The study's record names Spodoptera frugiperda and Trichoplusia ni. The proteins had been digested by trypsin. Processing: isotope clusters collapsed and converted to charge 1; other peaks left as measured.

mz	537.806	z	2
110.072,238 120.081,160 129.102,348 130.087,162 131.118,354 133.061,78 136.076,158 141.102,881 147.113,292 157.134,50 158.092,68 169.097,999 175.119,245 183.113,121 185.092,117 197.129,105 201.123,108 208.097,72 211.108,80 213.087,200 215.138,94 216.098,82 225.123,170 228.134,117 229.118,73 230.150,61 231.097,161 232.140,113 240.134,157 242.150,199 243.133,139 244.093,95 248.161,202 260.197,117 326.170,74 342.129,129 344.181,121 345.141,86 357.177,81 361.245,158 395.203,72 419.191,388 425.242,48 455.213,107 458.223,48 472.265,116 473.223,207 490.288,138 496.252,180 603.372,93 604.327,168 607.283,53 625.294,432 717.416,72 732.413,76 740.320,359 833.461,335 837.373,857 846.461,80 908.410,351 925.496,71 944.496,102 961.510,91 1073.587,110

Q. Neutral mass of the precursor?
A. Neutral mass: 1073.597 Da; formula: (m/z − 1.00728) × 2.

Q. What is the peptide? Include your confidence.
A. IQTEIEITK (0.99)

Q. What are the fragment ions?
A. 129.10 y1-H2O; 130.09 y1-NH3; 147.11 y1; 225.12 b2-NH3; 230.15 y2-H2O; 242.15 b2; 248.16 y2; 326.17 b3-NH3; 344.18 TEI internal; 361.25 y3; 455.21 b4-NH3; 473.22 TEIE internal; 490.29 y4; 603.37 y5; 732.41 y6; 833.46 y7; 944.50 y8-NH3

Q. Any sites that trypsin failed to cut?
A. No.

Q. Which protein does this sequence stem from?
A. SFRICE_014714 (SFRICE_014714, A0A2H1WMC9, Spodoptera frugiperda), residues 545 to 553; it is shared, with other genes numbering 1.

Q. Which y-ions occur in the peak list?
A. y1, y2, y3, y4, y5, y6 and y7.